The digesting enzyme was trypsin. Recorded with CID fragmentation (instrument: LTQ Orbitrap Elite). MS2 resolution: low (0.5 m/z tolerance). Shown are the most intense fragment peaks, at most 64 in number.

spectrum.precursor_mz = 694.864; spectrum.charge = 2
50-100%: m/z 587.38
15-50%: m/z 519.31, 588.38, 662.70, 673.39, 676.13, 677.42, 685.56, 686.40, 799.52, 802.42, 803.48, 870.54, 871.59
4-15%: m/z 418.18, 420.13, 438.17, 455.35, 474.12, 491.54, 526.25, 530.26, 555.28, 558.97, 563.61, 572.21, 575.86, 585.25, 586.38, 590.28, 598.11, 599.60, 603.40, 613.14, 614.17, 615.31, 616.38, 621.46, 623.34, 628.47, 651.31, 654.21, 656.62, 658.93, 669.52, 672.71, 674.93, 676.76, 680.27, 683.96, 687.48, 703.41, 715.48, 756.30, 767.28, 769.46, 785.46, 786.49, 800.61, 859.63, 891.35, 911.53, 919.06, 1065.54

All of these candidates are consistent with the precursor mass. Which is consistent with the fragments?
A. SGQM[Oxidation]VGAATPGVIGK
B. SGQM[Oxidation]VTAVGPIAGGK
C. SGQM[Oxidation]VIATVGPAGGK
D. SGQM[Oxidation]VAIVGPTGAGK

Choice D, SGQM[Oxidation]VAIVGPTGAGK.

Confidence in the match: 0.99
Peaks accounted for: 420.13 [b(4)]; 519.31 [b(5)]; 530.26 [y(6)]; 572.21 [b(6)-H2O]; 587.38 [y(7)]; 588.38 [y(7) isotope]; 590.28 [b(6)]; 685.56 [precursor-H2O 2+]; 686.40 [y(8)]; 687.48 [y(8) isotope]; 703.41 [b(7)]; 785.46 [b(8)-NH3]; 799.52 [y(9)]; 800.61 [y(9) isotope]; 802.42 [b(8)]; 803.48 [b(8) isotope]; 870.54 [y(10)]; 871.59 [y(10) isotope]